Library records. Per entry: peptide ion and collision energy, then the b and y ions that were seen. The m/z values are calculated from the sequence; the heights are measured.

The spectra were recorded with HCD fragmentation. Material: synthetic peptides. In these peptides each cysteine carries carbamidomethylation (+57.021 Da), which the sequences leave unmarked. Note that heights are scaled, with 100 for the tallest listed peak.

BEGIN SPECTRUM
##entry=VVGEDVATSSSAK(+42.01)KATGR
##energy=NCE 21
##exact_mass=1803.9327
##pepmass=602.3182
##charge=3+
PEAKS
803.905 : 100.0 [y16^2]
199.144 : 17.0 [b2]
603.826 : 8.0 [y12^2]
710.873 : 8.0 [y14^2]
853.439 : 7.0 [y17^2]
653.360 : 3.0 [y13^2]
775.394 : 3.0 [y15^2]
568.307 : 2.0 [y11^2]
385.208 : 1.0 [b4]
500.235 : 1.0 [b5]
599.304 : 1.0 [b6]
END SPECTRUM

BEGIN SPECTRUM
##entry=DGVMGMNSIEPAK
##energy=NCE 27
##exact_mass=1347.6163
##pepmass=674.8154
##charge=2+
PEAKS
946.466 : 100.0 [y9]
1077.507 : 86.0 [y10]
272.124 : 81.0 [b3]
315.203 : 53.0 [y3]
758.404 : 29.0 [y7]
539.257 : 24.0 [y10^2]
889.445 : 19.0 [y8]
444.245 : 16.0 [y4]
644.361 : 11.0 [y6]
173.056 : 8.0 [b2]
147.113 : 7.0 [y1]
460.186 : 6.0 [b5]
403.165 : 5.0 [b4]
557.329 : 5.0 [y5]
591.227 : 4.0 [b6]
1034.428 : 4.0 [b10]
218.150 : 2.0 [y2]
445.226 : 2.0 [y8^2]
588.791 : 2.0 [y11^2]
792.302 : 2.0 [b8]
END SPECTRUM

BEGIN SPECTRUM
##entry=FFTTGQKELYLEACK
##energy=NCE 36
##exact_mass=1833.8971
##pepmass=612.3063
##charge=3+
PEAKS
307.143 : 100.0 [y2]
378.181 : 85.0 [y3]
507.223 : 64.0 [y4]
620.307 : 61.0 [y5]
783.371 : 54.0 [y6]
147.113 : 36.0 [y1]
295.144 : 35.0 [b2]
1025.497 : 35.0 [y8]
896.455 : 31.0 [y7]
770.887 : 26.0 [y13^2]
1153.592 : 26.0 [y9]
720.364 : 19.0 [y12^2]
577.300 : 11.0 [y9^2]
669.840 : 11.0 [y11^2]
939.457 : 10.0 [b8]
844.422 : 6.0 [y14^2]
1052.541 : 6.0 [b9]
1338.672 : 6.0 [y11]
396.192 : 5.0 [b3]
844.903 : 4.0 [b14^2]
470.232 : 2.0 [b8^2]
554.261 : 2.0 [b5]
682.320 : 2.0 [b6]
810.414 : 2.0 [b7]
1281.651 : 1.0 [y10]
END SPECTRUM

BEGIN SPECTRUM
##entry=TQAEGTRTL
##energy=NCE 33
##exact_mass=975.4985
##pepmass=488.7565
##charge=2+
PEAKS
747.400 : 100.0 [y7]
230.114 : 35.0 [b2]
547.320 : 29.0 [y5]
676.362 : 26.0 [y6]
301.151 : 7.0 [b3]
490.298 : 3.0 [y4]
389.251 : 2.0 [y3]
875.458 : 2.0 [y8]
233.150 : 1.0 [y2]
END SPECTRUM

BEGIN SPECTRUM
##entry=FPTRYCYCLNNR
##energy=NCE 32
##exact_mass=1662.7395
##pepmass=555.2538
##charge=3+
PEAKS
758.843 : 100.0 [y11^2]
710.316 : 58.0 [y10^2]
516.289 : 20.0 [y4]
676.320 : 17.0 [y5]
403.205 : 16.0 [y3]
659.793 : 6.0 [y9^2]
839.383 : 6.0 [y6]
175.119 : 4.0 [y1]
1162.477 : 3.0 [y8]
245.128 : 2.0 [b2]
289.162 : 2.0 [y2]
688.300 : 2.0 [b10^2]
825.371 : 2.0 [b6]
999.414 : 2.0 [y7]
338.663 : 1.0 [y5^2]
413.189 : 1.0 [b6^2]
988.435 : 1.0 [b7]
END SPECTRUM

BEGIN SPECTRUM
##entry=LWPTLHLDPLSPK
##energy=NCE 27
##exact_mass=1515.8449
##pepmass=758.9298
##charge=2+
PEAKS
609.348 : 100.0 [y11^2]
1217.689 : 27.0 [y11]
541.334 : 14.0 [y5]
300.171 : 12.0 [b2]
906.504 : 11.0 [y8]
244.166 : 10.0 [y2]
976.525 : 7.0 [b8]
702.388 : 6.0 [y12^2]
769.445 : 5.0 [y7]
331.198 : 3.0 [y3]
656.361 : 3.0 [y6]
748.414 : 3.0 [b6]
1019.588 : 3.0 [y9]
147.113 : 2.0 [y1]
510.298 : 2.0 [y9^2]
560.822 : 2.0 [y10^2]
1120.636 : 2.0 [y10]
1186.662 : 2.0 [b10]
1273.694 : 2.0 [b11]
453.756 : 1.0 [y8^2]
END SPECTRUM

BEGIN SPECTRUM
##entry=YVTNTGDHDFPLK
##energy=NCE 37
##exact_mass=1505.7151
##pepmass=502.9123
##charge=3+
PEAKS
147.113 : 100.0 [y1]
357.250 : 87.0 [y3]
504.318 : 74.0 [y4]
1029.500 : 52.0 [y9]
928.452 : 51.0 [y8]
263.139 : 37.0 [b2]
515.254 : 34.0 [y9^2]
756.404 : 33.0 [y6]
260.197 : 31.0 [y2]
619.345 : 23.0 [y5]
622.799 : 18.0 [y11^2]
378.706 : 17.0 [y6^2]
464.730 : 15.0 [y8^2]
1143.543 : 11.0 [y10]
END SPECTRUM

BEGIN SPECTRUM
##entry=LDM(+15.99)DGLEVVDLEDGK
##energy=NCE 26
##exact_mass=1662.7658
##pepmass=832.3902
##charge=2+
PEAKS
1003.494 : 100.0 [y9]
874.452 : 84.0 [y8]
775.383 : 82.0 [y7]
676.315 : 62.0 [y6]
1173.600 : 45.0 [y11]
1288.627 : 40.0 [y12]
319.161 : 31.0 [y3]
448.204 : 29.0 [y4]
561.288 : 26.0 [y5]
1116.578 : 26.0 [y10]
204.134 : 22.0 [y2]
548.202 : 22.0 [b5]
661.286 : 22.0 [b6]
491.181 : 21.0 [b4]
718.335 : 21.0 [y13^2]
790.329 : 18.0 [b7]
376.154 : 17.0 [b3]
229.118 : 14.0 [b2]
775.848 : 12.0 [y14^2]
889.397 : 10.0 [b8]
147.113 : 9.0 [y1]
1435.662 : 7.0 [y13]
988.466 : 6.0 [b9]
1103.493 : 5.0 [b10]
1345.619 : 4.0 [b12]
END SPECTRUM